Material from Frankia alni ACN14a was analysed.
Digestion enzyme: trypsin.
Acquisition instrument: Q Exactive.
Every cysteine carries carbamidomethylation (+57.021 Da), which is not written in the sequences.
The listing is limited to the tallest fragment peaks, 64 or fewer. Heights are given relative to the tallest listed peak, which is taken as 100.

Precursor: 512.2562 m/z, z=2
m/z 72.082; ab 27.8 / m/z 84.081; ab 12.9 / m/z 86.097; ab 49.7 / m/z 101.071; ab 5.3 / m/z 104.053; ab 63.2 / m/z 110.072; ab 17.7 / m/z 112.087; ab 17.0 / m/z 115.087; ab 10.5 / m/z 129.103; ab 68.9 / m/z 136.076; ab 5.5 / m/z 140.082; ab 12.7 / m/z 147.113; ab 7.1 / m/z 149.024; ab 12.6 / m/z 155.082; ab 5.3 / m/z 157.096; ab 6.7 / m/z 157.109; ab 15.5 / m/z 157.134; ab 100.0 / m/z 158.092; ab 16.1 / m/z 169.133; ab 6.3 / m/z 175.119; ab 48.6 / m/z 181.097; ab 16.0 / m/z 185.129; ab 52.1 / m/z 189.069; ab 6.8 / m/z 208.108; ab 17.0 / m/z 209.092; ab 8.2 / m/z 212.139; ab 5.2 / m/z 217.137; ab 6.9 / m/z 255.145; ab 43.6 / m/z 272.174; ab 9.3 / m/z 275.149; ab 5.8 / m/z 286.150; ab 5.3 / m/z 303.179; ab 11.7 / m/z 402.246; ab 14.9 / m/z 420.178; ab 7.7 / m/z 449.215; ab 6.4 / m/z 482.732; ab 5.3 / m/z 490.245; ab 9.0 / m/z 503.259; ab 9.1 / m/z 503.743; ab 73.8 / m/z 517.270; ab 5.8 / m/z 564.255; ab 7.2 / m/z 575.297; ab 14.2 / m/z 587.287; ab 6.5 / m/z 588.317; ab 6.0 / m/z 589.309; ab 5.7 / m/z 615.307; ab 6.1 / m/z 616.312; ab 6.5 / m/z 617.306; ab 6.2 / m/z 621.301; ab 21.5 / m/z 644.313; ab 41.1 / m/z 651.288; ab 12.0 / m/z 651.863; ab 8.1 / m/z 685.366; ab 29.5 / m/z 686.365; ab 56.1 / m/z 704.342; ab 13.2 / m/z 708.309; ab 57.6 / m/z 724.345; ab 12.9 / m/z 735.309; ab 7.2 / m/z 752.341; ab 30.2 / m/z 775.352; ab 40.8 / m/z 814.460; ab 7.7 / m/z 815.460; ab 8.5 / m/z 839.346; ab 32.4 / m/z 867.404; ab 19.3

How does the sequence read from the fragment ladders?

The uncharged mass of the precursor at m/z 512.2562 (2+) is 1022.498 Da.

y-ion series, C-terminus onward, starting at 19.018 (water plus a proton):
y1 175.119: +156.101 = R
y2 272.174: +97.055 = P
y ion 575.297: +303.123 = a gap (could be M(+15.99) + R, in either order)
y ion 704.342: +129.045 = E
y ion 867.404: +163.062 = Y
MH+ minus the last y ion: 156.10 = R

We read the b series from the N-terminus, starting from a proton (1.007):
b ion 449.215: +448.208 = an unread stretch
b ion 621.301: +172.086 = a gap (could be A + T, in either order)
b ion 752.341: +131.040 = M
Last b -> MH+ - H2O (whole peptide): 253.15 = a gap (could be P + R, in either order)

From these steps alone: RYE[172.086 Da]MPR.

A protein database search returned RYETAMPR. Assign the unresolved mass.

- TA: calculated 172.085, observed 172.086
The peptide's calculated mass is 1022.497 Da.

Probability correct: 99%
Ions assigned: parent-17^2 at 503.74; imm(M) at 104.05; y1 at 175.12; y2-17 at 255.15; b6 at 752.34; b5 at 621.30; y7 at 867.40; imm(R-17) at 112.09; y1-17 at 158.09; y1-18 at 157.11; y5 at 575.30; y6 at 704.34; a6 at 724.35; y2 at 272.17; b6-17 at 735.31; b3 at 449.22; imm(Y) at 136.08
Likely interfering peptide: ALMGSNM(+15.99)QR/2 at m/z 512.24, with b2 at 185.13; y2 at 303.18; y4 at 564.26; y5 at 651.29; y6 at 708.31; y7 at 839.35